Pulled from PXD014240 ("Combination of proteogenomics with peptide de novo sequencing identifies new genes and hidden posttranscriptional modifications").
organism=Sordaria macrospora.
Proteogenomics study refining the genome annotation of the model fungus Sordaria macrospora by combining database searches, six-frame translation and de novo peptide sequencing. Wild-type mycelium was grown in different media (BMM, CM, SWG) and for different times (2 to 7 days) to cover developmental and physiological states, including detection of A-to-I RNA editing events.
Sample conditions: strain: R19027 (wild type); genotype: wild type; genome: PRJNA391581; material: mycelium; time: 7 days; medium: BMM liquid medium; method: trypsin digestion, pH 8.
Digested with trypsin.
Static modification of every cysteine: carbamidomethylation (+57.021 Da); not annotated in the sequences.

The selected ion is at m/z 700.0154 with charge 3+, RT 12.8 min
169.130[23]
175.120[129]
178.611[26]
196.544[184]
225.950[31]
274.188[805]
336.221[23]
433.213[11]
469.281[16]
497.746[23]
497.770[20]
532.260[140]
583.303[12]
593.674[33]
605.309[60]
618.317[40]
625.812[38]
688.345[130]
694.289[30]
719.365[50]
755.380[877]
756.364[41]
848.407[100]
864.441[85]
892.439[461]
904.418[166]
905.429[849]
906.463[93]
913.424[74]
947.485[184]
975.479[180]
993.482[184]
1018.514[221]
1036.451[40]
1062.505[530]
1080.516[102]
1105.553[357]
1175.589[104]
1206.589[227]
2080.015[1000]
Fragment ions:
y1: 175.120
y2: 274.188
y6: 618.317
b13^2: 625.812
y7: 719.365
b8: 755.380
y8: 848.407
a9: 864.441
b9: 892.439
b19-NH3^2: 904.418
y9: 905.429
b10-H2O: 975.479
b10: 993.482
y10: 1018.514
b11-H2O: 1062.505
b11: 1080.516
y11: 1105.553
b12-H2O: 1175.589
y12: 1206.589
Candidate sequences:
- NSARPSAAHTSLGETTGADVR, almost certain, 99%
Molecular formula: C84H140N30O33; Error: +2.1 ppm; Matched intensity: 72%; Bonds covered: 10 of 20; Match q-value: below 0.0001; Protein match: Calcium permease (SMACR_04124, A0A8S8ZGD2); Residues: 775-795; Species: Sordaria macrospora; Neutral mass: 2097.024 Da